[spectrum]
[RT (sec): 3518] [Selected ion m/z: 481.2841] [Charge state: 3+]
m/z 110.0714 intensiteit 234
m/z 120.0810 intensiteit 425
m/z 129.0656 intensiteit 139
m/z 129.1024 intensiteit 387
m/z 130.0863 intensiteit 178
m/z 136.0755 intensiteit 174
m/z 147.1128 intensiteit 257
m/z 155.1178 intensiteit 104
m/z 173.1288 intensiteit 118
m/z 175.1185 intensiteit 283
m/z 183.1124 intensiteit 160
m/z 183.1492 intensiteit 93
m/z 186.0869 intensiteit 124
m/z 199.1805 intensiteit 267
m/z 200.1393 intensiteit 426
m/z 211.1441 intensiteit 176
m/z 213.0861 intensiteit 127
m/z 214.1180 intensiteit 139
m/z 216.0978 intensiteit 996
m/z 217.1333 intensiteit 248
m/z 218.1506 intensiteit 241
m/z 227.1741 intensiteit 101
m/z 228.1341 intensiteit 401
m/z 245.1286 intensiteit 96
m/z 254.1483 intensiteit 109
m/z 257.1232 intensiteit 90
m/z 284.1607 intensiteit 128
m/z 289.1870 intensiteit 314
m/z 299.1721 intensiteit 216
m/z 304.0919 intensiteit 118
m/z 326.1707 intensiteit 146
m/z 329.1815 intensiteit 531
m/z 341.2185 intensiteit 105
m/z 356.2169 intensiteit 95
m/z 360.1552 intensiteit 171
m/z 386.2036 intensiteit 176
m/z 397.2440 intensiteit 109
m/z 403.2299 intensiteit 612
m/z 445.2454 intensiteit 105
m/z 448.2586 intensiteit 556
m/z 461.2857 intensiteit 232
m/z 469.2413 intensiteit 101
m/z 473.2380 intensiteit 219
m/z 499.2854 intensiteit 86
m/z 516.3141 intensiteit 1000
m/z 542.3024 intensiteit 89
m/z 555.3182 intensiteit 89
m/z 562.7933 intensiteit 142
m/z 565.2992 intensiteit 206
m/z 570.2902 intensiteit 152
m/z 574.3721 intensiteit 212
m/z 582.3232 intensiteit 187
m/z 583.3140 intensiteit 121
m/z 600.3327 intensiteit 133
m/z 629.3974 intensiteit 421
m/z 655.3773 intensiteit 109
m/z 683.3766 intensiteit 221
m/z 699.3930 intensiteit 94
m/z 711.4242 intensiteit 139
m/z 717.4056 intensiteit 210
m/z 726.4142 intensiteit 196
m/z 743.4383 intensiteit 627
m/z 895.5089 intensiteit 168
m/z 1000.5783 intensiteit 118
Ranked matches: {"TNIIGTVNLLNAAK": "secure"}
Elemental formula: C63H112N18O20; Calculated mass: 1440.8300 Da; Precursor error: +0.3 ppm; Explained intensity: 57%; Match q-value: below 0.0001; From protein: dTDP-glucose 4,6-dehydratase (SAMN05192545_3386, A0ABY0UX48); Residues: 100-113; Residues the ladder does not order: T1-N2
Annotation:
147.11 y(1)
218.15 y(2)
289.19 y(3)
403.23 y(4)
516.31 y(5)
629.40 y(6)
743.44 y(7)
1000.58 y(10)
216.10 b(2)
329.18 b(3)
499.29 b(5)
600.33 b(6)
129.10 y(1)-18
130.09 y(1)-17
200.14 y(2)-18
386.20 y(4)-17
726.41 y(7)-17
582.32 b(6)-18
583.31 b(6)-17
186.09 int. NA
199.18 int. II-28
214.12 int. VN
227.17 int. II
228.13 int. NI
257.12 int. NAA
299.17 int. LNA
341.22 int. NII
Likely co-fragmented peptide: FPDLPLINDPSHITGKR, 4+, precursor 480.77. Ions: y(1) 175.12, b(2) 245.13, b(3) 360.16, y(4) 461.29, b(4) 473.24, b(5) 570.29, b(6) 683.38, y(6) 711.42, y(8) 895.51

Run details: Sample from Maribacter sp. MAR_2009_72. Sample details: strain: MAR_2009_72 (DSM 29384); material: cells; medium: HaHa_100V with 0.3 g/L casamino acids; treatment: galactose; dose: 2 g/L; time: harvest at OD600 0.25. Cleaved with trypsin. Instrument: Q Exactive HF (fragmentation by HCD).